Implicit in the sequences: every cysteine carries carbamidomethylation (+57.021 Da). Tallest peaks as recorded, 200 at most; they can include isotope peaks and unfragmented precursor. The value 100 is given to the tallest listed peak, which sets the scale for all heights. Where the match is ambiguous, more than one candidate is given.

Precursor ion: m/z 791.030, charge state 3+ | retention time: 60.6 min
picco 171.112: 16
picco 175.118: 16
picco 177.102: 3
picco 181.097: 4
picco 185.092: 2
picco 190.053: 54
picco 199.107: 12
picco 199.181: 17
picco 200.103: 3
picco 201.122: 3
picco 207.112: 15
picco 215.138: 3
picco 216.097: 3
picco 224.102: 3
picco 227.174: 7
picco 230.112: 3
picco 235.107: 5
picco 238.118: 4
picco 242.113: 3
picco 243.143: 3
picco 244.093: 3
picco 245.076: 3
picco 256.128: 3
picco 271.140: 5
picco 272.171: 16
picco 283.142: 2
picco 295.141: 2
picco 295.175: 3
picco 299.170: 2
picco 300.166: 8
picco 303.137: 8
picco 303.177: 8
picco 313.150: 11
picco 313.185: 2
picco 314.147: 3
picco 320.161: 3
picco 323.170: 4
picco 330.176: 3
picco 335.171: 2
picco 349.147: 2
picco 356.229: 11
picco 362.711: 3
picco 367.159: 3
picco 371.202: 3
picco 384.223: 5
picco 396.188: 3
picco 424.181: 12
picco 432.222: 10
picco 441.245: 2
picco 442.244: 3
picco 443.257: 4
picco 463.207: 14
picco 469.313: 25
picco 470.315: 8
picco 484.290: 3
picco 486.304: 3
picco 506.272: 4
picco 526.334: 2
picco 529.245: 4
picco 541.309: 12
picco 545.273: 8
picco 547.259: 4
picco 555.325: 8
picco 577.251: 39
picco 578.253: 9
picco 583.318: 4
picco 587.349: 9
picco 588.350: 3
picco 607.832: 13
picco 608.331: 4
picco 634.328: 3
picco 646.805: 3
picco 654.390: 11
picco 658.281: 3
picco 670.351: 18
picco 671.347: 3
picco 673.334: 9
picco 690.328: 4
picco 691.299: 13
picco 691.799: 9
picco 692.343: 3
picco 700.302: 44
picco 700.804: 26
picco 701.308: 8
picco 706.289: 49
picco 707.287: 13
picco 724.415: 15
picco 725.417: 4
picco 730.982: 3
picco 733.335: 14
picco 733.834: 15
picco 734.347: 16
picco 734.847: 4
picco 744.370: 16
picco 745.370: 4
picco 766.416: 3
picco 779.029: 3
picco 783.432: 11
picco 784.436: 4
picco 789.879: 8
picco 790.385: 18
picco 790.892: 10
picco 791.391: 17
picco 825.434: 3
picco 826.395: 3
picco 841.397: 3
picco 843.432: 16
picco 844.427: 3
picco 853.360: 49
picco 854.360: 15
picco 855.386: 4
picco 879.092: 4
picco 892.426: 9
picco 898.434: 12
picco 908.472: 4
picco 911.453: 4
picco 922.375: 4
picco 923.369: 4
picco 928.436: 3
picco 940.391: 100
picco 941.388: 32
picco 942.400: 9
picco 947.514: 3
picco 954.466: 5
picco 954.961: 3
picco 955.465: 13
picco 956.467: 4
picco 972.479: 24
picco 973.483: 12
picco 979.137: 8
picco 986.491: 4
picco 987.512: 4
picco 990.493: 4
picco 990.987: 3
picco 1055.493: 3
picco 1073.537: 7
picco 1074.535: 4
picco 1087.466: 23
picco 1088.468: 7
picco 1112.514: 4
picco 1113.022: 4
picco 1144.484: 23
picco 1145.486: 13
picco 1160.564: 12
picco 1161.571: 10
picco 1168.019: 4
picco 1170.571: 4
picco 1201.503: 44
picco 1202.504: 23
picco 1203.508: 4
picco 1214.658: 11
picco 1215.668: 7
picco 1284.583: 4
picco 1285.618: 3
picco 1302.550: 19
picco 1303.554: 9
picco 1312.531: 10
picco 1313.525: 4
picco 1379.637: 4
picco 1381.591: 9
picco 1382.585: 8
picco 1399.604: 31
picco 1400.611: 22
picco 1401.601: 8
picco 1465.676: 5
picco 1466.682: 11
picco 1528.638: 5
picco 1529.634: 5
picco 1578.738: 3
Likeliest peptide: [Acetyl]-M[Oxidation]LK[GG]QAVEPTGGFSFENCQR - 0.99
Calculated mass: 2370.0733 Da | Explained intensity: 60% | Bond coverage: 18 of 18 | Species: Mus musculus | Stretches of unproven order: none
Ion assignments: int AV at 171.112; y_1 at 175.118; int PT-H2O at 181.097; b_1 at 190.053; int PT at 199.107; int QA at 200.103; int FS-CO at 207.112; int TGG at 216.097; int FS at 235.107; int PTG-H2O at 238.118; int EN at 244.093; int PTG at 256.128; int QAV at 299.170; b_2 at 303.137; y_2 at 303.177; int PTGG at 313.150; int GGFS at 349.147; int LK[GG] at 356.229; int K[GG]Q at 371.202; y_3 at 463.207; int LK[GG]Q at 484.290; int K[GG]QAV at 541.309; b_3 at 545.273; int LK[GG]QA at 555.325; y_4 at 577.251; y_4 isotope at 578.253; b_4 at 673.334; y_12-H2O++ at 691.299; y_12-H2O++ isotope at 691.799; y_12++ at 700.302; y_12++ isotope at 700.804; y_12++ 2nd isotope at 701.308; y_5 at 706.289; y_5 isotope at 707.287; b_5 at 744.370; b_5 isotope at 745.370; b_6-H2O at 825.434; b_6 at 843.432; y_6 at 853.360; y_6 isotope at 854.360; y_7-H2O at 922.375; y_7-NH3 at 923.369; y_7 at 940.391; y_7 isotope at 941.388; b_7-H2O at 954.466; b_7 at 972.479; b_7 isotope at 973.483; y_8 at 1087.466; y_8 isotope at 1088.468; y_9 at 1144.484; y_9 isotope at 1145.486; b_9 at 1170.571; y_10 at 1201.503; y_10 isotope at 1202.504; y_10 2nd isotope at 1203.508; y_11 at 1302.550; y_11 isotope at 1303.554; y_12-H2O at 1381.591; y_12-H2O isotope at 1382.585; y_12 at 1399.604; y_12 isotope at 1400.611; y_13 at 1528.638; y_13 isotope at 1529.634

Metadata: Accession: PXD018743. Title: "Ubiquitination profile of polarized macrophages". The sample was taken from Mus musculus. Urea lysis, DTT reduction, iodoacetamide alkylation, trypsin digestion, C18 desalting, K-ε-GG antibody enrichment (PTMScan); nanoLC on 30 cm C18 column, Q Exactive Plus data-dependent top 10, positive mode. The sample: material: macrophages; treatment: lipopolysaccharide; extract: K-ε-GG ubiquitin remnant peptide enrichment. Cleaved with trypsin. Peptide fragmentation: HCD.